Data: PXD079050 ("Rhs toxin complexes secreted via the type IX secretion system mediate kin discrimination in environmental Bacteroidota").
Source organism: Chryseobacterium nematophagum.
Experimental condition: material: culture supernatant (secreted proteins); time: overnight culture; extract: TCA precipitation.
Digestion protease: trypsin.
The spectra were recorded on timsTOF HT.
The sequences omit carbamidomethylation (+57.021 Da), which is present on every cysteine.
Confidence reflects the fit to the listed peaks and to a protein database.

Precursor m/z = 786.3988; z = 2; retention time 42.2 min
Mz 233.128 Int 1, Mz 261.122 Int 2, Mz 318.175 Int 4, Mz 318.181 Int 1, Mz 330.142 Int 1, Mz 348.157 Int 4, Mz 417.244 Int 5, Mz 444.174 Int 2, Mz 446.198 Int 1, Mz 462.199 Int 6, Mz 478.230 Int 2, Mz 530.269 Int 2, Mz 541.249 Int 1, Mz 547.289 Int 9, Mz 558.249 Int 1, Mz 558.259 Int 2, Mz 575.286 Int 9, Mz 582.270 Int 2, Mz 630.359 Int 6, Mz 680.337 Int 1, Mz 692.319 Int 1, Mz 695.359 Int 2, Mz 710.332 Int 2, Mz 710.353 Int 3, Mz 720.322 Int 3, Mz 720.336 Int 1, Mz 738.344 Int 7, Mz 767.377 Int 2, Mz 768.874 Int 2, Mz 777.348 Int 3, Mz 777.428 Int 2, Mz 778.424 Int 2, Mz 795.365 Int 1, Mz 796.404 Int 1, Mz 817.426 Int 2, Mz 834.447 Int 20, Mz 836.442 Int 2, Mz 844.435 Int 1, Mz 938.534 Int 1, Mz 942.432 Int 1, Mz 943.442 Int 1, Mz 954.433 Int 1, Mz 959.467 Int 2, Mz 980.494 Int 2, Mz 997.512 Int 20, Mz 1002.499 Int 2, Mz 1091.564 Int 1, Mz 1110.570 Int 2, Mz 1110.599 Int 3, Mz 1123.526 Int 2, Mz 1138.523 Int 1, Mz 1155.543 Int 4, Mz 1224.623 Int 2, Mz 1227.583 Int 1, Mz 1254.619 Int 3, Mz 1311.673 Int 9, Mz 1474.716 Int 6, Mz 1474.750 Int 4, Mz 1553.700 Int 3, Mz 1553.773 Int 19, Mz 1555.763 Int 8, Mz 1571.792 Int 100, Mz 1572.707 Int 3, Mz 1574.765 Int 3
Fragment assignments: 233.128 [a2], 261.122 [b2], 318.175 [y3], 330.142 [b3-H2O], 348.157 [b3], 417.244 [y4], 462.199 [b4], 478.230 [internal YSNL], 547.289 [y10-NH3 2+], 558.259 [b5-NH3], 575.286 [b5], 630.359 [y6], 710.353 [a6], 720.336 [b6-H2O], 738.344 [b6], 767.377 [a7], 777.348 [b7-H2O], 777.428 [y7], 795.365 [b7], 817.426 [y8-NH3], 834.447 [y8], 942.432 [b8], 943.442 [b8 13C], 980.494 [y9-NH3], 997.512 [y9], 1110.599 [y10], 1138.523 [b10-NH3], 1155.543 [b10], 1224.623 [y11], 1254.619 [b11], 1311.673 [y12], 1474.716 [y13], 1571.792 [precursor]
Proposed sequence: PYSNLYGFNVVNGK [99%]
Elemental formula: C73H106N18O21
Theoretical neutral mass: 1570.7780 Da
Bonds covered: 10 of 13
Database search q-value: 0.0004